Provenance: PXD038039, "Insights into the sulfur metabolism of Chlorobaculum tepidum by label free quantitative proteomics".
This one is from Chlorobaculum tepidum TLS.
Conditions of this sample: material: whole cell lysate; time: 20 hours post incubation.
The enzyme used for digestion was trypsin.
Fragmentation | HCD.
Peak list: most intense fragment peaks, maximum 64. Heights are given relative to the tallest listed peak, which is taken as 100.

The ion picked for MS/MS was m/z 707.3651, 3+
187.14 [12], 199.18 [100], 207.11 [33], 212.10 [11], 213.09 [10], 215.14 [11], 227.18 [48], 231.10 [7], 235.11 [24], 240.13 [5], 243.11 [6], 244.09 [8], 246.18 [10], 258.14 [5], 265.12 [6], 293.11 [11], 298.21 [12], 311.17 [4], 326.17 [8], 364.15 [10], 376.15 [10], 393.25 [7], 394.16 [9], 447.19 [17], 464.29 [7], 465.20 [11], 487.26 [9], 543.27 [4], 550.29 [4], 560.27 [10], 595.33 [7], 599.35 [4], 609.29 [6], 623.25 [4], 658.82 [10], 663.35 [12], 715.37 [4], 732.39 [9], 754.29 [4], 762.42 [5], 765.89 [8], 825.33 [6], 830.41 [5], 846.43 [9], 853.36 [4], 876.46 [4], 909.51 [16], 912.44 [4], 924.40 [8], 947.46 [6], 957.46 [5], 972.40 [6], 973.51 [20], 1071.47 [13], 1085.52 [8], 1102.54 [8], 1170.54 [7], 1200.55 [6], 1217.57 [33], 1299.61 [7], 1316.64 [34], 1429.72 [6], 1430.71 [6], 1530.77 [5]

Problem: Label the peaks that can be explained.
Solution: 246.18 -> y2 +VK; 393.25 -> y3 +F; 464.29 -> y4 +A; 595.33 -> y5 +M; 732.39 -> y6 +H; 846.43 -> y7 +N; 1102.54 -> y9 +QQ; 1217.57 -> y10 +D; 609.29 -> y10²⁺; 1316.64 -> y11 +V; 658.82 -> y11²⁺; 1429.72 -> y12 +I; 715.37 -> y12²⁺; 1530.77 -> y13 +T; 765.89 -> y13²⁺; 830.41 -> y14²⁺ +E; 947.46 -> y16²⁺ +AY; 227.18 -> b2 +LI; 298.21 -> b3 +A; 957.46 -> y8-NH3; 1085.52 -> y9-NH3; 1200.55 -> y10-NH3; 1299.61 -> y11-NH3; 199.18 -> a2; 187.14 -> internal TI-CO; 207.11 -> internal AY-CO; 213.09 -> internal ET-H2O; 215.14 -> internal TI; 231.10 -> internal ET; 235.11 -> internal AY; 243.11 -> internal QN; 244.09 -> internal DQ; 265.12 -> internal YE-CO; 293.11 -> internal YE; 364.15 -> internal AYE; 376.15 -> internal YET-H2O; 394.16 -> internal YET; 465.20 -> internal AYET; 1430.71 -> y12+i

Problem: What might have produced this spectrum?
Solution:
* LIAYETIVDQQNHMAFVK | confident, 99%

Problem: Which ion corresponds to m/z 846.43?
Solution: Ion y7 is the peak at m/z 846.43: the last 7 residues (NHMAFVK), charge 1+.

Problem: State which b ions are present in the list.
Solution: b2 and b3.

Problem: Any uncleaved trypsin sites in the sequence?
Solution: No site was missed.